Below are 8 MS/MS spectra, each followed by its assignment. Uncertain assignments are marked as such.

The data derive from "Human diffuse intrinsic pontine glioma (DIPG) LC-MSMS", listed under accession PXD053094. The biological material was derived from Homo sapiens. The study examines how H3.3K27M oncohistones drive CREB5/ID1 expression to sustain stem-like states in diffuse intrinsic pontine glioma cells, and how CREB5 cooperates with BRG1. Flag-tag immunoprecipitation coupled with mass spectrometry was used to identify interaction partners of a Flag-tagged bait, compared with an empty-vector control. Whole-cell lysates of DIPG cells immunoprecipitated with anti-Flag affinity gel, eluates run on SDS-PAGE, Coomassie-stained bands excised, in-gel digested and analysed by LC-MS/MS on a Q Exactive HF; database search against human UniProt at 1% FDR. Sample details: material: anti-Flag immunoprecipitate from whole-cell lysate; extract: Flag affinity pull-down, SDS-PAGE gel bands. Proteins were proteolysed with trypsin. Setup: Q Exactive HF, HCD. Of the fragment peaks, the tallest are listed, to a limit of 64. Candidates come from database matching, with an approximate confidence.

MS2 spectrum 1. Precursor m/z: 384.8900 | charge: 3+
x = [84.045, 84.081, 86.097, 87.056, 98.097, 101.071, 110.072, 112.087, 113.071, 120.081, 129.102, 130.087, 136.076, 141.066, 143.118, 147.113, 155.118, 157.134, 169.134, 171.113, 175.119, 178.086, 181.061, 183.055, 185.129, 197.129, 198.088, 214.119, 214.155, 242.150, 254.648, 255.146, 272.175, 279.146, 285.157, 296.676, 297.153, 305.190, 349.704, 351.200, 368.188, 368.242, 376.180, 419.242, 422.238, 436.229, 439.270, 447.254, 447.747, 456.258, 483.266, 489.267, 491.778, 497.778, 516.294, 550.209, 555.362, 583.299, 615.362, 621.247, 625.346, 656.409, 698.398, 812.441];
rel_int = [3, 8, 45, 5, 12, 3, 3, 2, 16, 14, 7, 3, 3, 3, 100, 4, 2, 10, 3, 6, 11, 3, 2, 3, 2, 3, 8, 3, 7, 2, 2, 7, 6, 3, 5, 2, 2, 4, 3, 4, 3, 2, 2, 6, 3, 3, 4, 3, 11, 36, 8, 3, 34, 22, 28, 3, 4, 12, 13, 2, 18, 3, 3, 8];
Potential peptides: no confident match

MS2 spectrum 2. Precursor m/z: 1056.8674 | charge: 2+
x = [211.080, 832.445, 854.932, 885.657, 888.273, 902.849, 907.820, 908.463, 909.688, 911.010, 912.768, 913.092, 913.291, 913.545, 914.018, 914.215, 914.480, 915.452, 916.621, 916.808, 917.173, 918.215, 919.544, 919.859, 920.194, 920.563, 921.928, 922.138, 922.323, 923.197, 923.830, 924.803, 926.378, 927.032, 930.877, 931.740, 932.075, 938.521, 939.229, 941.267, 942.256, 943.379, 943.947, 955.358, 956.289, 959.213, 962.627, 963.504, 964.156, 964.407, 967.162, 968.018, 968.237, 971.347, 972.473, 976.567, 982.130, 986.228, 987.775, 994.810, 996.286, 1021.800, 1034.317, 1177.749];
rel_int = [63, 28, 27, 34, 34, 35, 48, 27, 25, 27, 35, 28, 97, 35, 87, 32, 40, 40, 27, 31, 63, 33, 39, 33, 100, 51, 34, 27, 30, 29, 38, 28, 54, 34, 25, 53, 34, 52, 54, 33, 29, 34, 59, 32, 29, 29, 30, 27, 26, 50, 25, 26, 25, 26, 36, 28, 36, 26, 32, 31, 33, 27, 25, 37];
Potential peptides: none found

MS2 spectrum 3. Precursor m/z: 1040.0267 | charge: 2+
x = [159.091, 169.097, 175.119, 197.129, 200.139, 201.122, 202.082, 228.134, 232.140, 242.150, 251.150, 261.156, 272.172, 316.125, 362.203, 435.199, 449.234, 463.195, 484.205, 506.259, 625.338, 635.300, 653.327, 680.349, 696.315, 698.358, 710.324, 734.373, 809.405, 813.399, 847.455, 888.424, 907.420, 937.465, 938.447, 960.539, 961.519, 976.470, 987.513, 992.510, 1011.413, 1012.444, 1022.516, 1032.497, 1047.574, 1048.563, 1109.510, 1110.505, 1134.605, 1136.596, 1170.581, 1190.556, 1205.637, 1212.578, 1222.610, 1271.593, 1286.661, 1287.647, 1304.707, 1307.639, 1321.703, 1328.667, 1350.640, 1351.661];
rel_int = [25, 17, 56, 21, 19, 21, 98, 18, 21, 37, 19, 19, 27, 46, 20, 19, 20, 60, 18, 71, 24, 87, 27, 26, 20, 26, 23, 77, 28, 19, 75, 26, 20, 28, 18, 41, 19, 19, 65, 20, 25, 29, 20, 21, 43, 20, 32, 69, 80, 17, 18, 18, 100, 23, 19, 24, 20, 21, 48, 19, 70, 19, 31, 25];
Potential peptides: no confident match

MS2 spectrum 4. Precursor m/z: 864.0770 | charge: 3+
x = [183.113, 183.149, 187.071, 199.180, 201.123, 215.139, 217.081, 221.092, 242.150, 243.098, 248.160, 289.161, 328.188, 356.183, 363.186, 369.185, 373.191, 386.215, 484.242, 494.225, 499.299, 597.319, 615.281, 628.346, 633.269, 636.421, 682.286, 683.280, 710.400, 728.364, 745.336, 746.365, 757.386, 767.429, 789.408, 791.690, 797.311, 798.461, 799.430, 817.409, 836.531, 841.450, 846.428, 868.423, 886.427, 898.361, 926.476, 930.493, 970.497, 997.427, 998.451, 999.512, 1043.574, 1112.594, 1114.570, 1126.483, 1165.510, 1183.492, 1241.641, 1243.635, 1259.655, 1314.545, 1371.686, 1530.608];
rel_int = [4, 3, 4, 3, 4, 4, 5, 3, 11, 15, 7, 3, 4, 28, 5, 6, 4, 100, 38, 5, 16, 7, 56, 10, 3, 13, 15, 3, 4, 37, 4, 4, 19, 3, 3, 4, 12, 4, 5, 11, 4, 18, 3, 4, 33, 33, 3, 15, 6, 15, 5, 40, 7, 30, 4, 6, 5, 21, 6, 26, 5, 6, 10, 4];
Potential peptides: not identified

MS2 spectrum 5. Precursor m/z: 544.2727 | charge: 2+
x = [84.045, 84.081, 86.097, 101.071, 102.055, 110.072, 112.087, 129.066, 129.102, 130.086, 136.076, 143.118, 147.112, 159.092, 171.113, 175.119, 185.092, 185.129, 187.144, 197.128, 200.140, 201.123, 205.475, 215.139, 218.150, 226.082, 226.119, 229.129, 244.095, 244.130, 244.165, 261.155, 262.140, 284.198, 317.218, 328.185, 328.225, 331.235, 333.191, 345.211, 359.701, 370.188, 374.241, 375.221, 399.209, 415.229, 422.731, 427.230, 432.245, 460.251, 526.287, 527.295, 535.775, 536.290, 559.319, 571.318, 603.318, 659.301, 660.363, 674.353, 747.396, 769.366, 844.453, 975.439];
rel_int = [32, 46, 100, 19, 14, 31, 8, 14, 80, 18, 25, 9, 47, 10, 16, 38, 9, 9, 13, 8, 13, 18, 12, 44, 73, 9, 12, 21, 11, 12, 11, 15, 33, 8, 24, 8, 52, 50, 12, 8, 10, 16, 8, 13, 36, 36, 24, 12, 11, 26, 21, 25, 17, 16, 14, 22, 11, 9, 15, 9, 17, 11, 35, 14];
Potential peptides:
- ENPSTVGVER (90%)
Modified residues: none
Error: +0.3 ppm
Matched intensity: 17%
Matched peaks:
- imm(E-H2O), 84.045
- a1, 102.055
- imm(R-NH3), 112.087
- y1, 175.119
- b2-H2O, 226.082
- b2, 244.095
- y8 2+, 422.731
- y4, 460.251
- y5, 559.319
- y6, 660.363
- y7, 747.396
- y8, 844.453

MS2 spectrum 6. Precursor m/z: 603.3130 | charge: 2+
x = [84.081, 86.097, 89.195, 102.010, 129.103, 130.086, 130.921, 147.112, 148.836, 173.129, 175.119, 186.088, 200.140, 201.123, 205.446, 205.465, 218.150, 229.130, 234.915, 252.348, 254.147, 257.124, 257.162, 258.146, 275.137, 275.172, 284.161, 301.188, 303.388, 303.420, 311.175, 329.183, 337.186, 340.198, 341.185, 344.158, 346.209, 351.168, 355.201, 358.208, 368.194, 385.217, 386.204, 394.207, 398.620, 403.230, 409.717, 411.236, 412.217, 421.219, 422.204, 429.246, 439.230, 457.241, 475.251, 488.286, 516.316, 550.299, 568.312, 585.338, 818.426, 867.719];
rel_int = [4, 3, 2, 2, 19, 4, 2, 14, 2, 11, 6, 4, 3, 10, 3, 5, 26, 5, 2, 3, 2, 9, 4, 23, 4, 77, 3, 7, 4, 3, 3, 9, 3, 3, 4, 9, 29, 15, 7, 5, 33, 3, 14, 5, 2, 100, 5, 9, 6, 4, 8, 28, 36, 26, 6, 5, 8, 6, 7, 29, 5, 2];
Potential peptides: unassigned

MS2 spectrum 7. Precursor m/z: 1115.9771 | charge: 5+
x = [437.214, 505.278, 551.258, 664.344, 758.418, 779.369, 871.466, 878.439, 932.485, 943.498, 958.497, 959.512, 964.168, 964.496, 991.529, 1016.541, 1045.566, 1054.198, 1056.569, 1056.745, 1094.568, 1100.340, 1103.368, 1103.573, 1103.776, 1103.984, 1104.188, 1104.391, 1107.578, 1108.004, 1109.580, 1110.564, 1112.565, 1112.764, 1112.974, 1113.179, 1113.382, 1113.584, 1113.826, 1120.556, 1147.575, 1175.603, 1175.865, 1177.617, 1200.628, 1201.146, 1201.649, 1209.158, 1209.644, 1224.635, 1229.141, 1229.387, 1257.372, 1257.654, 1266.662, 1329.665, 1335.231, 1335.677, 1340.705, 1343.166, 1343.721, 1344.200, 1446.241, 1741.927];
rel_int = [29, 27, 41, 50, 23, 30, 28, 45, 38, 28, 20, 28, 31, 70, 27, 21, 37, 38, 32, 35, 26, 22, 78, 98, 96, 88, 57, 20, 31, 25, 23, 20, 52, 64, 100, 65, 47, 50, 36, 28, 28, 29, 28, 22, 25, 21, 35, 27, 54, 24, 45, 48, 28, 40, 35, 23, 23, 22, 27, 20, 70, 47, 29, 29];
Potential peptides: no peptide assigned

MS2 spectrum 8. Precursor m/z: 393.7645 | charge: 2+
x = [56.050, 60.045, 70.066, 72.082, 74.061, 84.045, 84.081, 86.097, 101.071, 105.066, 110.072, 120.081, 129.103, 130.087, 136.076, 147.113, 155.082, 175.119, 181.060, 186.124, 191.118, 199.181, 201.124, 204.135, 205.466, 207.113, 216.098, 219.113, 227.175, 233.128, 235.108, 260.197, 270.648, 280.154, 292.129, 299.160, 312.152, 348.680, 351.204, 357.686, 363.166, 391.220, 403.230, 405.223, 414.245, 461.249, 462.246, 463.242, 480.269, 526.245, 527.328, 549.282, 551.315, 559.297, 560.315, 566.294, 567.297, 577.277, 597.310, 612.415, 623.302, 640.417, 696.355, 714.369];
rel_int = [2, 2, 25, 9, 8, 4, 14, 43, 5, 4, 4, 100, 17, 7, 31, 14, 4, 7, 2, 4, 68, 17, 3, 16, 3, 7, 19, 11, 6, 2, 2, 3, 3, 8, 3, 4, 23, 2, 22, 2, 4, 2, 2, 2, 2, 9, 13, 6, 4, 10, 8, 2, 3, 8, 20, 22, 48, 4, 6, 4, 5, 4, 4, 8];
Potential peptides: unknown